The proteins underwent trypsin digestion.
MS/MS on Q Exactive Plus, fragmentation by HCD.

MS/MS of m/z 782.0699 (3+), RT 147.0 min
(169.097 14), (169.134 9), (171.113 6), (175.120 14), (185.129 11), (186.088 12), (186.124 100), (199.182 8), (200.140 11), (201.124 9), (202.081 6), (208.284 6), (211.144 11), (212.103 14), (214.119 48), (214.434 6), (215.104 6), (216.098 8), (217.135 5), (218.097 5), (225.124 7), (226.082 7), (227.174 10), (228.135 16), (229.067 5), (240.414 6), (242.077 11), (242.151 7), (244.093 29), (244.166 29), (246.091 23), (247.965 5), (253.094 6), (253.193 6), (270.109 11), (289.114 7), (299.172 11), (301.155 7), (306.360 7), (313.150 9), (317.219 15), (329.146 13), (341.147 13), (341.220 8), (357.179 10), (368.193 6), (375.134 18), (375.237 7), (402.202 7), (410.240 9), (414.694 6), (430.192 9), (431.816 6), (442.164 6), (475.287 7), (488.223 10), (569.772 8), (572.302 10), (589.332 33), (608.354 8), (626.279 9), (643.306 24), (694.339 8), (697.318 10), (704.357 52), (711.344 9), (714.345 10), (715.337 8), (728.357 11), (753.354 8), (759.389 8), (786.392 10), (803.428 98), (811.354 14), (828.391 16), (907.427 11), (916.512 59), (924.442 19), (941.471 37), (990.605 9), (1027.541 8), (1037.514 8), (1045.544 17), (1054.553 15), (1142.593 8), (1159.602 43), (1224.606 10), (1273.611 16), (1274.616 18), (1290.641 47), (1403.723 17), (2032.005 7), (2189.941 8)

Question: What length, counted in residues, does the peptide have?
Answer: 22 residues long.

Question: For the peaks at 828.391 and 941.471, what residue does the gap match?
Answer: That is a gap of 113.080, so it matches leucine or isoleucine (L/I) (residue mass 113.084).

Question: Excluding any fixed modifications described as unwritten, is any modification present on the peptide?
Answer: No modification to report.

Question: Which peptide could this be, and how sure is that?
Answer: NVDSNLANLIMNEIVDNGTAVK
Chance of being right: 99%

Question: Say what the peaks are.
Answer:
171.113,int(AV)
185.129,int(LA)
186.088,int(AN)
186.124,a2+
199.182,int(LI-CO)
200.140,int(NL-CO)
201.124,y4-NH3++
202.081,int(SN)
214.119,b2+
215.104,int(VD)
216.098,int(NE-CO)
218.097,int(MN-CO)
226.082,int(NE-H2O)
227.174,int(LI)
228.135,int(NL)
244.093,int(NE)
246.091,int(MN)
299.172,int(NLA)
301.155,a3+
317.219,y3+
329.146,b3+
341.220,int(NLI)
357.179,int(NEI)
375.134,int(MNE)
430.192,int(DSNL)
475.287,y5+
572.302,y6-NH3+
589.332,y6+
626.279,b6-NH3+
643.306,b6+
697.318,b7-NH3+
704.357,y7+
714.345,b7+
803.428,y8+
811.354,b8-NH3+
828.391,b8+
916.512,y9+
924.442,b9-NH3+
941.471,b9+
1027.541,y10-H2O+
1054.553,b10+
1159.602,y11+
1273.611,y12-NH3+
1274.616,y12-NH3+ iso1
1290.641,y12+
1403.723,y13+